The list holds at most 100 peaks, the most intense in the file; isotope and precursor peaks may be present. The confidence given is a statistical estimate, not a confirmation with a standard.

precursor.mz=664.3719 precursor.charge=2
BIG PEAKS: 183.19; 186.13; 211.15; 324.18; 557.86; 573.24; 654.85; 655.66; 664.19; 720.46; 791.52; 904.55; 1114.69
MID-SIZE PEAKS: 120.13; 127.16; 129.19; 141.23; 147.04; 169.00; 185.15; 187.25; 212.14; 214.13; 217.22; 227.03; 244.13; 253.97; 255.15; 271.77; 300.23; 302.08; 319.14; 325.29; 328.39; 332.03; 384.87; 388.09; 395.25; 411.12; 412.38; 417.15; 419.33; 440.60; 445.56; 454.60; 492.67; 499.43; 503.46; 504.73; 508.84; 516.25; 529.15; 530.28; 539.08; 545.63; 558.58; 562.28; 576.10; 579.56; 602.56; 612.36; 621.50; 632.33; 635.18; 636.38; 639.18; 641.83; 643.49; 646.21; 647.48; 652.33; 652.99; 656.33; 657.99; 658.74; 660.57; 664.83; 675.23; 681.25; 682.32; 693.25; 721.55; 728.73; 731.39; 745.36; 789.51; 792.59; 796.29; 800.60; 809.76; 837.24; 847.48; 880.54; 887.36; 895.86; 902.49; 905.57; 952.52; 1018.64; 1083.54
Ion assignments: y1+ +K (147.04), y3+ +NA (332.03), y4+ +S (419.33), y5+ +P (516.25), y6+ +G (573.24), y7+ +F (720.46), y8+ +A (791.52), y9+ +L (904.55), y11+ +PL (1114.69), y11++ (557.86), b2+ +NV (214.13), y1-H2O+ (129.19), a2+ (186.13), precursor-H2O++ (655.66), imm. F (120.13), y7+ M+1 (721.55), y8+ M+1 (792.59), y9+ M+1 (905.57)
Peptide call: NVPLLAFGPSNAK
Posterior probability: 0.99
Modifications: none | Molecular formula: C61H98N16O17 | Precursor error: -0.3 ppm | Cleavages seen: 9 of 12 | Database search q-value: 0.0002 | Precursor neutral mass: 1326.729 Da

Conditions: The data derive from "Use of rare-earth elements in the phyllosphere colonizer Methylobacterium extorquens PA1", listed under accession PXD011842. Species: Methylorubrum extorquens PA1. Experimental condition: strain: PA1; material: bacterial cells; setting: in planta (Arabidopsis thaliana phyllosphere). Protein cleavage by trypsin. Peptides were fragmented with HCD and the spectra were recorded on Orbitrap Fusion. Expect fragment mass errors of up to 0.5 m/z.